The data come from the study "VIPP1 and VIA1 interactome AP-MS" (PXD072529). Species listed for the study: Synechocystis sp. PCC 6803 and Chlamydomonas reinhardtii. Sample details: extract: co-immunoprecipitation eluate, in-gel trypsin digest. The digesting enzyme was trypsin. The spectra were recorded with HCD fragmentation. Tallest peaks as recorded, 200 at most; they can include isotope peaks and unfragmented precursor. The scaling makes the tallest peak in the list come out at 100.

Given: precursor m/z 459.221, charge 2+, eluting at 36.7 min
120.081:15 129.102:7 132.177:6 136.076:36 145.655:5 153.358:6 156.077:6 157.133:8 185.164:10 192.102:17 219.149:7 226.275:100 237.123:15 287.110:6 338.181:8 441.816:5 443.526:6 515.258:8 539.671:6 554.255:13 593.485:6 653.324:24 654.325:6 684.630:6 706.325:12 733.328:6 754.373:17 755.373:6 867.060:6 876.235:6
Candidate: YTVSEYR (99%)
Calculated monoisotopic mass: 916.4290 Da
Backbone bonds with an ion: 4 of 6
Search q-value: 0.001
Protein: Mitogen-activated protein kinase (CHLRE_13g607300v5, A0A2K3D1L5)
Residues whose order the peaks leave open: S4-E5, Y6-R7
Assignments: 136.08 immonium Y | 237.12 a2 | 338.18 y2 | 554.26 y4 | 653.32 y5 | 654.33 y5+i | 754.37 y6 | 755.37 y6+i